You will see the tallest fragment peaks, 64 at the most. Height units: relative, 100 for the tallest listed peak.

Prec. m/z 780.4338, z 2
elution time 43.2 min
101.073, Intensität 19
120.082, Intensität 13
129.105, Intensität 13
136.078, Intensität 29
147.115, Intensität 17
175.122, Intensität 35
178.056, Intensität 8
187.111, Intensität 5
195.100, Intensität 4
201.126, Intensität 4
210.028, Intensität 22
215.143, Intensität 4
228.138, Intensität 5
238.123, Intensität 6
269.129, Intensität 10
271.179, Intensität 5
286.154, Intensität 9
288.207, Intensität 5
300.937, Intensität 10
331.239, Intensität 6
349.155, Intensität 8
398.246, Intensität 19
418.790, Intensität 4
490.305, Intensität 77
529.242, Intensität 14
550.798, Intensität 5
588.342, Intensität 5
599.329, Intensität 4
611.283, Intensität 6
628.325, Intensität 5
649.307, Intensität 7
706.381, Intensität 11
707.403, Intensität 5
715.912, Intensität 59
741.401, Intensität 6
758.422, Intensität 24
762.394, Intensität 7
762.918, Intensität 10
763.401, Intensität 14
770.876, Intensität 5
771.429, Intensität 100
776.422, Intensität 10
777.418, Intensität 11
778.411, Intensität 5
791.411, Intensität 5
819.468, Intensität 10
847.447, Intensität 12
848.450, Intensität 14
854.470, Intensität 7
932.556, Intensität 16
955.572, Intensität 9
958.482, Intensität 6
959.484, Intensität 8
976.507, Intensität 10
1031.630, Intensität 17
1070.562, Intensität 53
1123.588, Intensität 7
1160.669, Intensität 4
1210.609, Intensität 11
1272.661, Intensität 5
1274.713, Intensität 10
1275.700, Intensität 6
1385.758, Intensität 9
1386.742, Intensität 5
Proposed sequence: ERNEVLLTDTTLR
Confidence: 0.99
Modifications: none
Calculated mass: 1558.8315 Da
Backbone bonds with an ion: 10 of 12
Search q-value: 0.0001
Observed mass: 1558.853 Da
Order taken from the database: T8-D9
Fragment ions: 175.12 = y1, 215.14 = internal-LT, 269.13 = b2-NH3, 271.18 = y2-NH3, 286.15 = b2, 288.21 = y2, 490.31 = y4, 529.24 = b4, 611.28 = b5-NH3, 706.38 = y6, 707.40 = y12-NH3++, 715.91 = y12++, 741.40 = b6, 771.43 = precursor-H2O++, 819.47 = y7, 932.56 = y8, 1031.63 = y9, 1070.56 = b9, 1160.67 = y10, 1272.66 = b11, 1274.71 = y11, 1385.76 = b12
Another precursor seems to contribute: YGQSFQAGMGAEAIK, charge 2, m/z 779.38; its peaks: 147.12 = y1, 331.24 = y3, 349.16 = b3, 588.34 = y6, 847.45 = y9

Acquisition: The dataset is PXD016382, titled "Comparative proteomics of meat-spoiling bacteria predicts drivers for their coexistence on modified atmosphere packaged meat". Sample conditions: material: bacterial cells; medium: meat simulation medium; time: exponential growth phase. The protease used was trypsin. Precursors were fragmented using HCD; instrument: Q Exactive HF-X.